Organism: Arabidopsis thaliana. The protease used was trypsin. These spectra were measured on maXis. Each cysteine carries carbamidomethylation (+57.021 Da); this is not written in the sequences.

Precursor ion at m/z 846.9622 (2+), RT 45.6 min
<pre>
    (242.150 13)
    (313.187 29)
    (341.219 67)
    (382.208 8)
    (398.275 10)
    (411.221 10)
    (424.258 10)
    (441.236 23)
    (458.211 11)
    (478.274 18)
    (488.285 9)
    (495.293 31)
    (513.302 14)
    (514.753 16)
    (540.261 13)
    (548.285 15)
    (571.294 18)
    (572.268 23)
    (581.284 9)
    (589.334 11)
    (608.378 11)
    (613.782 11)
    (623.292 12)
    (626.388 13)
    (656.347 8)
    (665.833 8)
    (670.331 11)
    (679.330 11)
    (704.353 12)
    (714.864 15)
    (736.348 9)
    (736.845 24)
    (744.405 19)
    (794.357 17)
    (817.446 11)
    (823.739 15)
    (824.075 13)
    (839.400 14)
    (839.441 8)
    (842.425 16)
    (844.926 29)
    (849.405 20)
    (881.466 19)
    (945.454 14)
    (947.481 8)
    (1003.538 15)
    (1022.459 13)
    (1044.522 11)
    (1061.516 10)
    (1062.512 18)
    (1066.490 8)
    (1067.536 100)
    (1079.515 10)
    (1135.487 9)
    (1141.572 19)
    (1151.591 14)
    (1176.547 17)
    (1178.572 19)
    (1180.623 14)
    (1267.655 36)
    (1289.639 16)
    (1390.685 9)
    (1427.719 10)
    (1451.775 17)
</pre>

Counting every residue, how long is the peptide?
Residues: 15.

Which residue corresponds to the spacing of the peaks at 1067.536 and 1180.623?
The peaks are 113.087 apart, matching leucine or isoleucine (L/I) with residue mass 113.084.

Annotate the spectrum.
mz,ion
242.150,b2
313.187,b3
411.221,y7-18^2+
478.274,y4
495.293,b5-18
513.302,b5
608.378,b6-18
626.388,b6
839.441,y7
1003.538,y9-64
1067.536,y9
1180.623,y10
1267.655,y11
1451.775,y13

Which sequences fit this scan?
IQAISLPMIM(+15.99)TPPHK
Confidence: 0.95